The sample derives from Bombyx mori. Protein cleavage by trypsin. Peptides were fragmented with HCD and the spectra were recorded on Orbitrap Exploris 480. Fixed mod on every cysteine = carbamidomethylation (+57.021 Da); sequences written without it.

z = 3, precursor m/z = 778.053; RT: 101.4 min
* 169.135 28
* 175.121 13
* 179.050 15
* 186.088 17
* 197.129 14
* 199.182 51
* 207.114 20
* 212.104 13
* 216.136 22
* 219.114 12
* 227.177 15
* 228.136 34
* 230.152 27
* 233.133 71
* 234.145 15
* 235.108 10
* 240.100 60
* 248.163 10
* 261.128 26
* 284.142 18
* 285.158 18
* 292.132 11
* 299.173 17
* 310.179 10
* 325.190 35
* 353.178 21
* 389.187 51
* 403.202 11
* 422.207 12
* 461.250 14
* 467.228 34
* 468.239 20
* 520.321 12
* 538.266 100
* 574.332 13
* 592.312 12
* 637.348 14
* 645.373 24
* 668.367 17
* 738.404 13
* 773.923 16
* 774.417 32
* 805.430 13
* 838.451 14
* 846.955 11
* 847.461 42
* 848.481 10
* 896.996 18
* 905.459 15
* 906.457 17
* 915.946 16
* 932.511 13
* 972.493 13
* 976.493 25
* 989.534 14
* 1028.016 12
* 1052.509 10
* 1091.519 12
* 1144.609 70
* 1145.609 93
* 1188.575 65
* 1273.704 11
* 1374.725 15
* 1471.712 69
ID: M[Oxidation]LQLGSSKPWPDAMEAITGQR
Estimated confidence: 90%
Modifications: oxidation on M1; Elemental formula: C100H162N28O32S2; Monoisotopic mass: 2331.1351 Da; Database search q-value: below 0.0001; Protein: Angiotensin-converting enzyme (B9X255); Position in protein: 565-585
Ions assigned: [(175.121, "y1"), (461.250, "y4"), (574.332, "y5"), (645.373, "y6"), (774.417, "y7"), (905.459, "y8"), (976.493, "y9"), (1091.519, "y10"), (1188.575, "y11"), (1471.712, "y13"), (915.946, "y17²⁺"), (972.493, "y18²⁺"), (261.128, "b2"), (389.187, "b3"), (1028.016, "y19-NH3²⁺"), (197.129, "b2-CH4SO"), (325.190, "b3-CH4SO"), (233.133, "a2"), (299.173, "internal QLG"), (906.457, "y8 isotope")]